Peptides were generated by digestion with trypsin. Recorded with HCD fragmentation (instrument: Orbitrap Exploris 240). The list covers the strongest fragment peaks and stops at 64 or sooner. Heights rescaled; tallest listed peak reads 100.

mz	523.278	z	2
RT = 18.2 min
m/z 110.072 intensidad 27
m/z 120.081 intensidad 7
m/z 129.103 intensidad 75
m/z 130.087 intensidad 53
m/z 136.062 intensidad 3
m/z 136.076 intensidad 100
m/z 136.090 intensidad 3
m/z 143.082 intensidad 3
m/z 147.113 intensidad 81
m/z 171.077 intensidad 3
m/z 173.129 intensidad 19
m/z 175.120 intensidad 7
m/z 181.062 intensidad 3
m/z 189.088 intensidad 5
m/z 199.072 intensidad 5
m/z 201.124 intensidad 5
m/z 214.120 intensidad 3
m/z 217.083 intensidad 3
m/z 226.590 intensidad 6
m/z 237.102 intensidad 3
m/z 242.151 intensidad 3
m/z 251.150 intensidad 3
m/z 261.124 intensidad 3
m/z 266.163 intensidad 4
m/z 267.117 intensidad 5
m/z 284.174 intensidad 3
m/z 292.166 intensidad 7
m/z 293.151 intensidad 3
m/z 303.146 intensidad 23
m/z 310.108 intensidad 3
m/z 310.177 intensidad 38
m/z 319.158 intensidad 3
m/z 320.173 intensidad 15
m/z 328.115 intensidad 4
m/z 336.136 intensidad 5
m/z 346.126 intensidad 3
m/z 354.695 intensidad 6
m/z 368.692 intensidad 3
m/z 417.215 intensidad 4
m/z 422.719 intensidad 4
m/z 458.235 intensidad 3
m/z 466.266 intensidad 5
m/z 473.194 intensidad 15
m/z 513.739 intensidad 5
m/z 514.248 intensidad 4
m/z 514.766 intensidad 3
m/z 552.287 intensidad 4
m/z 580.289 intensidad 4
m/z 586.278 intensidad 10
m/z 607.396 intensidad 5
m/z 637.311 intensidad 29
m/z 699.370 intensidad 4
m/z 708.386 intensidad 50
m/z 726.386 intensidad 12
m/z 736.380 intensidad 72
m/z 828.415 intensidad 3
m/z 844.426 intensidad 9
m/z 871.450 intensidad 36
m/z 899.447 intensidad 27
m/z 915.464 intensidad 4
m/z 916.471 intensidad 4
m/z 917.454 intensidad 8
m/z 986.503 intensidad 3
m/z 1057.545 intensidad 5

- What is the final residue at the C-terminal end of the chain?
  The residue is lysine (K).

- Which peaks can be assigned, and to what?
  147.113,y1 +K
310.177,y2 +Y
466.266,y4 +GV
726.386,y6 +PY
320.173,b2 +YR
580.289,b4 +PY
637.311,b5 +G
319.158,b5^2
736.380,b6 +V
368.692,b6^2
899.447,b7 +Y
129.103,y1-18
130.087,y1-17
292.166,y2-18
293.151,y2-17
303.146,b2-17
708.386,a6
871.450,a7
514.766,parent-17^2
261.124,internal PY
417.215,internal PYGV
136.076,imm Y

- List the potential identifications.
  YRPYGVYK
Posterior probability: 99%
Probable second peptide in the scan: TVAAAVAAAPENSNKR [z=3] - y1 175.120, b2 201.124, y7 844.426, y8 915.464, y9 986.503, y10 1057.545